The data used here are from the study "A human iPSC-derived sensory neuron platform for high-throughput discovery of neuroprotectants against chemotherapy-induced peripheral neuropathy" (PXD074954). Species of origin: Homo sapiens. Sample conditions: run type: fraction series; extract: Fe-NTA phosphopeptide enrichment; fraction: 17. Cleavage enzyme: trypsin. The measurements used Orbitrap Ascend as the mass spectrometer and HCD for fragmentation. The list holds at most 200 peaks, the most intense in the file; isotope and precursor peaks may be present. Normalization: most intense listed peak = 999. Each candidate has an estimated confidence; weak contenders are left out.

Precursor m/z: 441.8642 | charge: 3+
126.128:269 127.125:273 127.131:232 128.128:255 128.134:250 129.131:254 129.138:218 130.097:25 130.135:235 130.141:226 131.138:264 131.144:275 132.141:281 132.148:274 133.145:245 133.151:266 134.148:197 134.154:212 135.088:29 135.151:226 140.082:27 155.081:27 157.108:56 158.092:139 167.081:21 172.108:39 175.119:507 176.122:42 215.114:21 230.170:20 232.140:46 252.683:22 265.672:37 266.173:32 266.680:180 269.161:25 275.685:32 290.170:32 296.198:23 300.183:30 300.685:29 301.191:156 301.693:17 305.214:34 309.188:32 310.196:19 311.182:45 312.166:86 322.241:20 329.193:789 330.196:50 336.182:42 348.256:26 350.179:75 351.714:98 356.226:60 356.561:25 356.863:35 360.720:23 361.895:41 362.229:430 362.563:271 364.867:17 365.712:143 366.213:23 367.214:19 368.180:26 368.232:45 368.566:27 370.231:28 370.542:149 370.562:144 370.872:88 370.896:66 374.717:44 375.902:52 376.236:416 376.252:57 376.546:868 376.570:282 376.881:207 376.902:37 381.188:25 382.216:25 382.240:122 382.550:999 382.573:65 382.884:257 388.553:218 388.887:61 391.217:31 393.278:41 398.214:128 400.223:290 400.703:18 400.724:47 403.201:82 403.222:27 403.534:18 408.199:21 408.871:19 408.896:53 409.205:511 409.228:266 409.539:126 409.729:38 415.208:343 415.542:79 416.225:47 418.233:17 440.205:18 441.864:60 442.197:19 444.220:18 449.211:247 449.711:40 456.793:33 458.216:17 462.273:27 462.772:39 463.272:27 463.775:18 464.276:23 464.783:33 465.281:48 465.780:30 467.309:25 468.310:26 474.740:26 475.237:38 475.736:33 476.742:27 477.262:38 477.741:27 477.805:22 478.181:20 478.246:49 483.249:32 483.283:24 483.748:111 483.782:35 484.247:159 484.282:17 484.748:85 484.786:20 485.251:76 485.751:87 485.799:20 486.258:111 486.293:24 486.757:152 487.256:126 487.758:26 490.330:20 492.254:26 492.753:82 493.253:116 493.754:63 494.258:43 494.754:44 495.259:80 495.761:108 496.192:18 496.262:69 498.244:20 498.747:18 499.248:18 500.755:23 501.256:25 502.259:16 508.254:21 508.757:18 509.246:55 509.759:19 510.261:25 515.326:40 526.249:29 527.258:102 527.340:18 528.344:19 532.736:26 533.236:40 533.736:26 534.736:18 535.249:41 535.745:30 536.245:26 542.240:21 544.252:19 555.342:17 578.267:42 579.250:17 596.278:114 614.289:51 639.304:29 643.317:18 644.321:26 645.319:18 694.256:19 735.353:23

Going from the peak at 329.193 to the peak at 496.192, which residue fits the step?
Difference 166.999, in line with serine (S) with phosphorylation (residue mass 166.998).

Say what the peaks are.
m/z 175.119: y1
m/z 232.140: y2
m/z 329.193: y3
m/z 496.192: y4
m/z 376.252: b1
m/z 266.680: b2(2+)
m/z 350.179: b3(2+)
m/z 157.108: y1-H2O
m/z 158.092: y1-NH3
m/z 215.114: y2-NH3
m/z 311.182: y3-H2O
m/z 312.166: y3-NH3
m/z 398.214: y4-H3PO4
m/z 478.181: y4-H2O
m/z 527.258: y5-H3PO4
m/z 694.256: y6-H3PO4
m/z 515.326: b2-NH3
m/z 301.191: b3-H3PO4(2+)
m/z 365.712: b4-H3PO4(2+)
m/z 449.211: b5-H3PO4(2+)
m/z 526.249: b7-H3PO4(2+)
m/z 348.256: a1
m/z 409.205: precursor-H3PO4(3+)
m/z 441.864: precursor(3+)
m/z 305.214: whole tag
m/z 126.128: tag reporter
m/z 127.125: tag reporter
m/z 127.131: tag reporter
m/z 128.128: tag reporter
m/z 128.134: tag reporter
m/z 129.131: tag reporter
m/z 129.138: tag reporter
m/z 130.135: tag reporter
m/z 130.141: tag reporter
m/z 131.138: tag reporter
m/z 131.144: tag reporter
m/z 132.141: tag reporter
m/z 132.148: tag reporter
m/z 133.145: tag reporter
m/z 133.151: tag reporter
m/z 134.148: tag reporter
m/z 134.154: tag reporter
m/z 135.151: tag reporter
m/z 176.122: y1 isotope
m/z 301.693: b3-H3PO4(2+) isotope
m/z 330.196: y3 isotope
m/z 366.213: b4-H3PO4(2+) isotope
m/z 409.539: precursor-H3PO4(3+) isotope
m/z 442.197: precursor(3+) isotope
m/z 449.711: b5-H3PO4(2+) isotope

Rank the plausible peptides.
[+304.2071]-ARS[+79.9663]ES[+79.9663]PGR (confident, 99%)

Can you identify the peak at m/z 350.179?
The peak at m/z 350.179 is the ion b3(2+), which here means the first 3 residues (ARS), charge 2+.